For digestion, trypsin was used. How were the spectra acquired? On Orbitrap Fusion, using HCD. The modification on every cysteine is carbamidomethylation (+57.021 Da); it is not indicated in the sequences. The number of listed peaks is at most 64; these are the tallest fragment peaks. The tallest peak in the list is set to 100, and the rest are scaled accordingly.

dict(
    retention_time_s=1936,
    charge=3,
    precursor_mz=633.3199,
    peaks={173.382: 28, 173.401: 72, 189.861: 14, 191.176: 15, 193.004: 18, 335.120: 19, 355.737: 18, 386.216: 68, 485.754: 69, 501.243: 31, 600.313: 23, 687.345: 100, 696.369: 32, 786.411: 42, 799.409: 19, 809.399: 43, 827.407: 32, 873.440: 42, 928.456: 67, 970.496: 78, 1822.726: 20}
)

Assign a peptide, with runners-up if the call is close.
- SVHLSATMTPSVSVDPNR [99%]

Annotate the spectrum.
y3	386.216
y9^2	485.754
y4	501.243
y5	600.313
y6	687.345
b7	696.369
y7	786.411
b8-H2O	809.399
b8	827.407
y8	873.440
b9	928.456
y9	970.496

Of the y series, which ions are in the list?
y3, y4, y5, y6, y7, y8 and y9.

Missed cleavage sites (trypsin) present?
There are none.

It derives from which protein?
Large ribosomal subunit protein uL1 (rplA, A0A0D8FYQ8), residues 209 to 226.

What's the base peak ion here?
m/z 687.345 represents y6, namely the last 6 residues (SVDPNR), charge 1+.